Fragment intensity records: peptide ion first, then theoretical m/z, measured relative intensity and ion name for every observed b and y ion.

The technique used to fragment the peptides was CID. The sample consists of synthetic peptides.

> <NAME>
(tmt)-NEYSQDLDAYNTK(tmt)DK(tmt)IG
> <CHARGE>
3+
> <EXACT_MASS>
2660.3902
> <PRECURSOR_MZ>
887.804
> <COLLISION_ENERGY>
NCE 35
m/z | intensity | ion
344.213 | 5 | b_1
473.256 | 14 | b_2
509.837 | 2 | y_5^2
546.381 | 41 | y_3
560.361 | 7 | y_6^2
617.382 | 8 | y_7^2
636.319 | 11 | b_3
661.408 | 7 | y_4
698.914 | 10 | y_8^2
723.351 | 6 | b_4
734.432 | 100 | y_9^2
791.946 | 5 | y_10^2
848.488 | 44 | y_11^2
851.410 | 10 | b_5
906.001 | 4 | y_12^2
966.437 | 39 | b_6
970.030 | 2 | y_13^2
1001.002 | 4 | b_13^2
1013.547 | 10 | y_14^2
1018.666 | 6 | y_5
1058.515 | 81 | b_14^2
1079.521 | 7 | b_7
1095.078 | 19 | y_15^2
1119.714 | 4 | y_6
1159.599 | 9 | y_16^2
1194.548 | 43 | b_8
1233.757 | 7 | y_7
1237.144 | 3 | b_15^2
1265.585 | 7 | b_9
1396.820 | 2 | y_8
1428.648 | 3 | b_10
1467.857 | 3 | y_9
1542.691 | 2 | b_11
1582.884 | 1 | y_10
1643.739 | 2 | b_12

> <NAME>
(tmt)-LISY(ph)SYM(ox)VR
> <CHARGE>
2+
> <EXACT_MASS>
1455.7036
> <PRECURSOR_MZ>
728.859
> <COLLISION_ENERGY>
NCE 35
m/z | intensity | ion
274.187 | 26 | y_2
343.254 | 100 | b_1
421.223 | 11 | y_3
456.338 | 87 | b_2
457.678 | 13 | y_6^2
501.194 | 2 | y_7^2
543.370 | 20 | b_3
584.286 | 10 | y_4
671.318 | 37 | y_5
786.400 | 9 | b_4
873.432 | 26 | b_5
914.348 | 16 | y_6
1001.380 | 79 | y_7
1036.495 | 51 | b_6
1114.464 | 94 | y_8
1183.531 | 48 | b_7
1282.599 | 49 | b_8

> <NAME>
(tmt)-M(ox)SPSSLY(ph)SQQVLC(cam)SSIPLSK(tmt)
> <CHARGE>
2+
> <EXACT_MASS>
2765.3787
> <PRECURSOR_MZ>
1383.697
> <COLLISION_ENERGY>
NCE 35
m/z | intensity | ion
463.308 | 13 | y_2
464.238 | 7 | b_2
561.290 | 2 | b_3
576.392 | 2 | y_3
648.322 | 3 | b_4
673.445 | 100 | y_4
735.354 | 3 | b_5
786.529 | 8 | y_5
848.439 | 4 | b_6
873.561 | 7 | y_6
959.981 | 2 | y_14^2
960.593 | 14 | y_7
1016.523 | 1 | y_15^2
1060.039 | 1 | y_16^2
1091.468 | 6 | b_7
1103.555 | 5 | y_17^2
1120.623 | 21 | y_8
1178.500 | 2 | b_8
1233.707 | 18 | y_9
1306.559 | 12 | b_9
1332.776 | 7 | y_10
1434.617 | 5 | b_10
1460.834 | 6 | y_11
1533.686 | 8 | b_11
1588.893 | 2 | y_12
1646.770 | 6 | b_12
1675.925 | 4 | y_13
1806.801 | 2 | b_13
1893.833 | 1 | b_14
1918.955 | 2 | y_14
1980.865 | 1 | b_15

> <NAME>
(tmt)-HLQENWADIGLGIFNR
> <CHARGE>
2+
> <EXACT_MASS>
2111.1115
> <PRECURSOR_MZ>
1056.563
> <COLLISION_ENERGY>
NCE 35
m/z | intensity | ion
367.229 | 9 | b_1
436.230 | 3 | y_3
480.313 | 9 | b_2
606.336 | 6 | y_5
608.372 | 9 | b_3
612.304 | 5 | b_8^2
668.846 | 1 | b_9^2
688.359 | 2 | y_12^2
697.357 | 4 | b_10^2
719.420 | 3 | y_6
737.414 | 12 | b_4
752.881 | 1 | y_13^2
753.899 | 1 | b_11^2
776.441 | 18 | y_7
782.409 | 2 | b_12^2
816.910 | 1 | y_14^2
838.952 | 1 | b_13^2
851.457 | 13 | b_5
873.452 | 3 | y_15^2
889.525 | 100 | y_8
969.507 | 3 | b_15^2
1004.552 | 10 | y_9
1037.537 | 7 | b_6
1075.589 | 9 | y_10
1108.574 | 8 | b_7
1223.601 | 72 | b_8
1261.669 | 9 | y_11
1336.685 | 11 | b_9
1375.712 | 15 | y_12
1393.706 | 4 | b_10
1504.754 | 8 | y_13
1506.790 | 6 | b_11
1563.812 | 2 | b_12
1632.813 | 8 | y_14
1676.896 | 3 | b_13
1745.897 | 13 | y_15
1938.007 | 4 | b_15

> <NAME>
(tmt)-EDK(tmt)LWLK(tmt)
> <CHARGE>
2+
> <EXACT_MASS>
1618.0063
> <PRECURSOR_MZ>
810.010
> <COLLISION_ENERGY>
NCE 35
m/z | intensity | ion
359.213 | 5 | b_1
376.276 | 19 | y_1
472.794 | 3 | b_4^2
474.240 | 24 | b_2
489.360 | 13 | y_2
565.834 | 8 | b_5^2
573.394 | 100 | y_5^2
622.376 | 9 | b_6^2
630.908 | 23 | y_6^2
675.439 | 19 | y_3
788.523 | 14 | y_4
831.498 | 9 | b_3
944.582 | 15 | b_4
1130.661 | 16 | b_5
1145.781 | 24 | y_5
1243.745 | 18 | b_6
1260.808 | 6 | y_6

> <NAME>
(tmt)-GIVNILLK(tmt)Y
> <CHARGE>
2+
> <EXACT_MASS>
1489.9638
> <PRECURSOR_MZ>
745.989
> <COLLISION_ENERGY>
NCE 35
m/z | intensity | ion
287.192 | 14 | b_1
400.276 | 24 | b_2
496.821 | 1 | y_6^2
499.344 | 19 | b_3
539.339 | 32 | y_2
546.355 | 2 | y_7^2
602.897 | 5 | y_8^2
613.387 | 35 | b_4
652.423 | 28 | y_3
655.452 | 100 | b_8^2
726.471 | 31 | b_5
765.507 | 33 | y_4
839.555 | 33 | b_6
878.591 | 14 | y_5
952.639 | 25 | b_7
992.634 | 29 | y_6
1091.703 | 26 | y_7
1204.787 | 4 | y_8

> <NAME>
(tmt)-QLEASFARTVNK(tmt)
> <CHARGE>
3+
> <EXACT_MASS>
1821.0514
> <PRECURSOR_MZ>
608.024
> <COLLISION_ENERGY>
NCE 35
m/z | intensity | ion
358.229 | 24 | b_1
376.276 | 16 | y_1
423.772 | 2 | y_5^2
459.290 | 4 | y_6^2
471.313 | 12 | b_2
490.319 | 38 | y_2
532.824 | 6 | y_7^2
566.819 | 22 | b_8^2
576.340 | 12 | y_8^2
589.387 | 34 | y_3
600.355 | 32 | b_3
611.859 | 10 | y_9^2
617.343 | 2 | b_9^2
666.877 | 8 | b_10^2
671.393 | 12 | b_4
676.380 | 26 | y_10^2
690.435 | 34 | y_4
723.899 | 30 | b_11^2
732.922 | 100 | y_11^2
758.425 | 20 | b_5
846.536 | 2 | y_5
905.493 | 10 | b_6
976.530 | 10 | b_7

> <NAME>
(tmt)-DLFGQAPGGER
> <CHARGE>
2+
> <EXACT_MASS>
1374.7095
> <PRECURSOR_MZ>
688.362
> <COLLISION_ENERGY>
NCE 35
m/z | intensity | ion
345.197 | 70 | b_1
361.183 | 2 | y_3
418.204 | 3 | y_4
458.281 | 38 | b_2
459.725 | 6 | y_9^2
515.257 | 45 | y_5
516.267 | 10 | y_10^2
586.294 | 25 | y_6
605.350 | 39 | b_3
662.371 | 18 | b_4
714.353 | 7 | y_7
771.374 | 59 | y_8
790.430 | 78 | b_5
861.467 | 100 | b_6
918.443 | 61 | y_9
958.520 | 2 | b_7
1015.541 | 6 | b_8
1031.527 | 66 | y_10
1072.562 | 5 | b_9
1201.605 | 24 | b_10

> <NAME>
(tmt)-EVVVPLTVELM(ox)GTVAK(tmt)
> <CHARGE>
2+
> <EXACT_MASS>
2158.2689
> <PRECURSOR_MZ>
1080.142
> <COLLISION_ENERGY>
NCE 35
m/z | intensity | ion
359.213 | 14 | b_1
376.276 | 16 | y_1
447.313 | 6 | y_2
458.281 | 23 | b_2
546.381 | 6 | y_3
547.310 | 1 | y_8^2
557.350 | 60 | b_3
647.429 | 2 | y_4
656.418 | 87 | b_4
704.450 | 12 | y_5
753.471 | 3 | b_5
801.971 | 1 | y_13^2
851.486 | 7 | y_6
866.555 | 10 | b_6
901.039 | 5 | y_15^2
964.570 | 8 | y_7
967.603 | 7 | b_7
1066.671 | 3 | b_8
1093.612 | 7 | y_8
1192.681 | 6 | y_9
1195.714 | 10 | b_9
1293.729 | 6 | y_10
1308.798 | 7 | b_10
1406.813 | 2 | y_11
1455.833 | 4 | b_11
1503.865 | 100 | y_12
1602.934 | 14 | y_13
1613.902 | 2 | b_13
1702.002 | 8 | y_14
1712.971 | 3 | b_14
1784.008 | 4 | b_15
1801.071 | 3 | y_15